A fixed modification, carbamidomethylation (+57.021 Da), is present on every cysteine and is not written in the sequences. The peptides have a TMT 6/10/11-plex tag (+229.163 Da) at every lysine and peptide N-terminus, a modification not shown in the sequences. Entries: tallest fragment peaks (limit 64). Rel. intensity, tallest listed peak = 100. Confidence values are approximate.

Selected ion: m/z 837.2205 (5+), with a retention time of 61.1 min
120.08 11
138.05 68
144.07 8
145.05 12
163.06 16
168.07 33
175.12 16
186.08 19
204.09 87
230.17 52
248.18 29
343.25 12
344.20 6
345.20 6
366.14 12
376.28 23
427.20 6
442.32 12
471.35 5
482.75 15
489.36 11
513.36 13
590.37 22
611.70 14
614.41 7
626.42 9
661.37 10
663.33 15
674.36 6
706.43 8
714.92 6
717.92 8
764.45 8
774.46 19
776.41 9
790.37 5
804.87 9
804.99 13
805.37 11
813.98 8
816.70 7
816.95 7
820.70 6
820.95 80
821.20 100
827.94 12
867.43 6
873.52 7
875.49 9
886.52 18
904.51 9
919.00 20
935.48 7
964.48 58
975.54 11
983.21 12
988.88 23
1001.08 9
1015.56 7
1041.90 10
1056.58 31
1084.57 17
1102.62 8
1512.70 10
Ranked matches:
1. LVATN[+1216.4229]GTELSSDLLKPPTIEHDR selected as M+1, probability 0.90
Chemical formula: C170[13C]8H296N34[15N]2O77
Calculated mass: 4180.0562 Da
Neutral mass: 4181.066 Da (M+1 peak)
Order not shown by the fragments: N5-T7, S11-D12, P17-E20, H21-D22
Assigned peaks:
- 175.12: y1+
- 427.20: y3+
- 867.43: y7+
- 964.48: y8+
- 482.75: y8++
- 661.37: y9++
- 717.92: y10++
- 774.46: y11++
- 875.49: y13++
- 919.00: y14++
- 975.54: y15++
- 343.25: b1+
- 442.32: b2+
- 513.36: b3+
- 614.41: b4+
- 886.52: b7+
- 1015.56: b8+
- 1001.08: b15++
- 138.05: oxonium HexNAc fragment
- 144.07: oxonium HexNAc fragment
- 168.07: oxonium HexNAc-2H2O
- 186.08: oxonium HexNAc-H2O
- 204.09: oxonium HexNAc
- 366.14: oxonium HexHexNAc
- 988.88: Y0+++
- 1056.58: Y1+++
- 471.35: LK internal
- 230.17: tag ion

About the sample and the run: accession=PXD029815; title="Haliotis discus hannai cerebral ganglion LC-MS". The sample under study is from Haliotis discus hannai. Conditions of this sample: run type: fraction series; material: cerebral ganglion; time of day: 00:00 (group D) and 12:00 (group L) mixed in TMT set. Enzyme used for proteolysis: trypsin. The mass spectrometer used was LTQ FT, with HCD as the fragmentation method.